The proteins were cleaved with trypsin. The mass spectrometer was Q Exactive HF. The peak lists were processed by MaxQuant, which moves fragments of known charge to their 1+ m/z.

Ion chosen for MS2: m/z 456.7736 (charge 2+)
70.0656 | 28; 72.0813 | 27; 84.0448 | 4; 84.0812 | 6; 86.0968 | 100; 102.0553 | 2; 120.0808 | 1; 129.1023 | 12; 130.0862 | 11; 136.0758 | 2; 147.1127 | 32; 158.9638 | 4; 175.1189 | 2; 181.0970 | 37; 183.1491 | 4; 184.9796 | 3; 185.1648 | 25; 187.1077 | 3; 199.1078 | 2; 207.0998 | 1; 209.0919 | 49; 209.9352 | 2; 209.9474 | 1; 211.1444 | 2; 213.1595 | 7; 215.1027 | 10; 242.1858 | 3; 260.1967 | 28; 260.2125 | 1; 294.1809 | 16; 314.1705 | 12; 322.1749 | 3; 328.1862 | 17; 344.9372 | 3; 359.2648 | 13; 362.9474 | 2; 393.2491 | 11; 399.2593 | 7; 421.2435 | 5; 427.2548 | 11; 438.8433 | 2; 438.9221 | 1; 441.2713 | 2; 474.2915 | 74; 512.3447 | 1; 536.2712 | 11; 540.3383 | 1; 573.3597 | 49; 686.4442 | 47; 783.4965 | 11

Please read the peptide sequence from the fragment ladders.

Precursor: m/z 456.7736; charge: 2+; neutral mass: 911.533 Da.

The y series is read from the C-terminus and starts from water plus a proton (19.018):
y1 147.1127: +128.0949 = K
y2 260.1967: +113.0840 = L/I
y3 359.2648: +99.0681 = V
y4 474.2915: +115.0267 = D
y5 573.3597: +99.0682 = V
y6 686.4442: +113.0845 = L/I
y7 783.4965: +97.0523 = P
Gap between the last y ion and the whole peptide (MH+): 129.04 = E

The spectrum matches EPLVDVIK, whose calculated mass is 911.533 Da. The mass differences alone cannot distinguish L from I.

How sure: 99%
Peak annotations: 70.07 immonium P; 72.08 immonium V; 84.04 immonium E-H2O; 84.08 immonium K-NH3; 86.10 immonium L/I; 102.06 a1; 129.10 y1-H2O; 130.09 y1-NH3; 147.11 y1; 183.15 internal PL-CO; 185.16 internal LV-CO; 187.11 internal VD-CO; 199.11 a2; 209.09 b2-H2O; 211.14 internal PL; 213.16 internal LV; 215.10 internal VD; 242.19 y2-H2O; 260.20 y2; 314.17 internal VDV; 322.17 b3-H2O; 328.19 internal LVD; 359.26 y3; 421.24 b4-H2O; 427.25 internal LVDV; 474.29 y4; 536.27 b5-H2O; 573.36 y5; 686.44 y6; 783.50 y7